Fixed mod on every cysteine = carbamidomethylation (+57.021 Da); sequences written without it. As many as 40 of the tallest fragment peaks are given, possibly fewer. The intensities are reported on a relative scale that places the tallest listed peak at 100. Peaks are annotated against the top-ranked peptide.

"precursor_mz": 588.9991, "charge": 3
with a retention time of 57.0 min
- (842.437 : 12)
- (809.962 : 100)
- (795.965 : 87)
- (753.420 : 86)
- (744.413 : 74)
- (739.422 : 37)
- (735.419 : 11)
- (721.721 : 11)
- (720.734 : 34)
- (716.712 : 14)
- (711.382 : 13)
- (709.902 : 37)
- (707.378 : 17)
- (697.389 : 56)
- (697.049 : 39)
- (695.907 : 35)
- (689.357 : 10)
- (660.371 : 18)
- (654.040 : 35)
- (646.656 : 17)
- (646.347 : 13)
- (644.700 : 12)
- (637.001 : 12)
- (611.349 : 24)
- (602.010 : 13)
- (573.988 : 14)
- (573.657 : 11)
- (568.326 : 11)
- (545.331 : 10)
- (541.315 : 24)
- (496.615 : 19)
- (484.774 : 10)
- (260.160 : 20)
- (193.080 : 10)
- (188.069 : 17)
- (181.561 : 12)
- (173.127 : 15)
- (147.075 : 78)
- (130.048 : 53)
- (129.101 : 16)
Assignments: 809.962 (b14++), 753.420 (b13++), 147.075 (y1), 744.413 (b13-H2O++), 130.048 (y1-NH3), 709.902 (b12++), 260.160 (y2), 660.371 (b11++), 735.419 (b6), 568.326 (b9++)
Proposed peptide: HRQLSLPRFPSVSLQ, 90%
Formula: C79H129N25O21 | Cleavages seen: 6 of 14 | Protein match: Proline-rich protein 4 (PRR4, Q16378) | Organism: Homo sapiens | Stretches of unproven order: H1-L6, P7-F9, P10-S11

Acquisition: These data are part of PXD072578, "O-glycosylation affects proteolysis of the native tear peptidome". organism=Homo sapiens. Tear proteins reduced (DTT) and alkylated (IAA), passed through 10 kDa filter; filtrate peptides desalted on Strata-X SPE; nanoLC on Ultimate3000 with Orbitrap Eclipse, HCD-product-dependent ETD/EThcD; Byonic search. Conditions of this sample: material: tear fluid; extract: endogenous peptides (10 kDa filtrate). No protease step here; the peptides were measured undigested. Which instrument and fragmentation? Orbitrap Eclipse and HCD.